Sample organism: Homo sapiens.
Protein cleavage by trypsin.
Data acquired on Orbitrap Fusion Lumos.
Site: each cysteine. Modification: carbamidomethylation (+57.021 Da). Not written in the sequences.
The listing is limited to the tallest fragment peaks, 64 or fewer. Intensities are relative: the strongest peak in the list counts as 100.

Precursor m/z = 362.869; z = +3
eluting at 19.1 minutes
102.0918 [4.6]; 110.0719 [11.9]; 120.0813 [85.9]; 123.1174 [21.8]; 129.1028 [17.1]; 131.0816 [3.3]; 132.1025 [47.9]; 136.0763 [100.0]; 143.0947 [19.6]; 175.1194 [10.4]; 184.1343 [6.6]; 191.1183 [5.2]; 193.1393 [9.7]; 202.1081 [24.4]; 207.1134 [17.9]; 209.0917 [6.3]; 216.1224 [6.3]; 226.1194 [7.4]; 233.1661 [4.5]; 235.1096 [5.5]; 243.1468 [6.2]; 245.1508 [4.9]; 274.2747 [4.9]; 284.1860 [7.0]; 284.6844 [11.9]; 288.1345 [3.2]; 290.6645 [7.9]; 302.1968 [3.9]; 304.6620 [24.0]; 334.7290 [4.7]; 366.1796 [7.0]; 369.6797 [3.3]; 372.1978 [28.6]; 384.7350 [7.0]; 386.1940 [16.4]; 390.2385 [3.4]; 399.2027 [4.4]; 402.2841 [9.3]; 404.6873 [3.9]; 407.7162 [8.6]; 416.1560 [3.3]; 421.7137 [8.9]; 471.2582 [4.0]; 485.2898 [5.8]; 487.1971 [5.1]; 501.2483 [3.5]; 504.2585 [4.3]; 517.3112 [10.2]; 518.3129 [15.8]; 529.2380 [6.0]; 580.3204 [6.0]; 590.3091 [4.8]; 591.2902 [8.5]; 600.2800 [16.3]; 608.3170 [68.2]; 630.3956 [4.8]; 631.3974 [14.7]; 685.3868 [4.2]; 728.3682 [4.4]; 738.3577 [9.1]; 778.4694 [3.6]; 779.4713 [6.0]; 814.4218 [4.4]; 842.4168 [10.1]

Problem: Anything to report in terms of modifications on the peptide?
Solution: The answer is no.

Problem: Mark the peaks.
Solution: {"imm H": 110.07, "y(1)+": 132.10, "imm Y": 136.08, "b(2)-NH3+": 226.12, "b(2)+": 243.15, "b(5)++": 304.66, "int. LDH": 366.18, "b(6)++": 386.19, "int. DHY": 416.16, "b(7)++": 421.71, "b(4)+": 471.26, "int. DHYA": 487.20, "a(5)+": 580.32, "b(5)-H2O+": 590.31, "b(5)-NH3+": 591.29, "b(5)+": 608.32, "a(7)+": 814.42, "b(7)+": 842.42}

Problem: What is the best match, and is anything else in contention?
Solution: NKLDHYAII (99%)

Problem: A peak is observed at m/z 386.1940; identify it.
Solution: m/z 386.1940 is b(6)++: the first 6 residues (NKLDHY), charge 2+.

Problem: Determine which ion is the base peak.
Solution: m/z 136.0763 represents imm Y, namely the immonium ion of tyrosine.

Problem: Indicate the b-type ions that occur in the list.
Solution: b2, b4, b5, b6 and b7.

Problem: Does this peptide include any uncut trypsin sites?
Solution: Missed after K2; count 1.